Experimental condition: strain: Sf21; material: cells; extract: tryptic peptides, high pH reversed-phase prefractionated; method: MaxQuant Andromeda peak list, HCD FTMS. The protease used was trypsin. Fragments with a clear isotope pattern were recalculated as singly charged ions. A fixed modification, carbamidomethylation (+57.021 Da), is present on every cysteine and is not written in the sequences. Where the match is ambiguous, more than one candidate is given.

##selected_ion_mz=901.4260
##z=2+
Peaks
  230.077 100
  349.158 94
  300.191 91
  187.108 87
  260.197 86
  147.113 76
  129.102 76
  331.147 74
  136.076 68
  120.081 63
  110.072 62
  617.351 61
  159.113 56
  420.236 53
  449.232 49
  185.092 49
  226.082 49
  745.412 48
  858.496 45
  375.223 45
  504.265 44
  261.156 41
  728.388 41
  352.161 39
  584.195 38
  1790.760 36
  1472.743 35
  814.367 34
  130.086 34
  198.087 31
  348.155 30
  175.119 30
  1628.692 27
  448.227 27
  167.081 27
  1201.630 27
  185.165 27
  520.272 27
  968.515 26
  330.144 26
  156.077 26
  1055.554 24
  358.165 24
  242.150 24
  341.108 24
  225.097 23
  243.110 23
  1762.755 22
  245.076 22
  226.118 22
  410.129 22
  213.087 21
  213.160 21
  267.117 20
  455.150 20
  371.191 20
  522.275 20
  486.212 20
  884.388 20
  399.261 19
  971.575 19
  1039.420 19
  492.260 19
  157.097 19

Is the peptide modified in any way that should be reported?
None.

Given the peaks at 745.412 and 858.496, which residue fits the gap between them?
Observed difference: 113.084. Matching residue: leucine or isoleucine (L/I). Residue mass: 113.084.

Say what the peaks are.
147.113,y1
260.197,y2
375.223,y3
504.265,y4
617.351,y5
745.412,y6
858.496,y7
971.575,y8
1201.630,y10
243.110,b2
129.102,y1-H2O
130.086,y1-NH3
728.388,y6-NH3
225.097,b2-H2O
226.082,b2-NH3
341.108,b3-NH3
455.150,b4-NH3
584.195,b5-NH3
1039.420,b9-H2O
330.144,a3
371.191,internal QLE

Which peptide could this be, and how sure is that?
QNDNEDDLIQLEDLK
Estimated confidence: 0.99